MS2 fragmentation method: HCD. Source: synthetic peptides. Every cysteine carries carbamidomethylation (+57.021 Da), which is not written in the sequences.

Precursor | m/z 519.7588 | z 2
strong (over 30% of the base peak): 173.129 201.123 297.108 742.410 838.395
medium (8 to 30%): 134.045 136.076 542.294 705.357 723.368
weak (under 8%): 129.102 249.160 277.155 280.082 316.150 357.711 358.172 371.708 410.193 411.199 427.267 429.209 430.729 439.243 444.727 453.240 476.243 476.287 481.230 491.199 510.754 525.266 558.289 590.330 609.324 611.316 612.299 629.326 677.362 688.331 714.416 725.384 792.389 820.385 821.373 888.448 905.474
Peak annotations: 134.045 = y1; 297.108 = y2; 410.193 = y3; 481.230 = y4; 609.324 = y5; 723.368 = y6; 838.395 = y7; 476.243 = y8++; 201.123 = b2; 316.150 = b3; 558.289 = b5; 629.326 = b6; 742.410 = b7; 371.708 = b7++; 905.474 = b8; 453.240 = b8++; 705.357 = y6-H2O; 820.385 = y7-H2O; 821.373 = y7-NH3; 611.316 = b6-H2O; 612.299 = b6-NH3; 725.384 = b7-NH3; 888.448 = b8-NH3; 444.727 = b8-NH3++; 173.129 = a2; 714.416 = a7; 510.754 = parent-H2O++; 249.160 = LY-CO internal; 277.155 = LY internal; 358.172 = DNK internal; 427.267 = NKAL internal; 429.209 = DNKA internal; 476.287 = KALY internal; 136.076 = immonium Y
What it could be:
1) SIDNKALYD, probability 99%
Mods: none
Chemical formula: C45H71N11O17
Calculated mass: 1037.5029 Da
Intensity explained: 92%
Backbone bonds with an ion: 8 of 8
Order taken from the database: none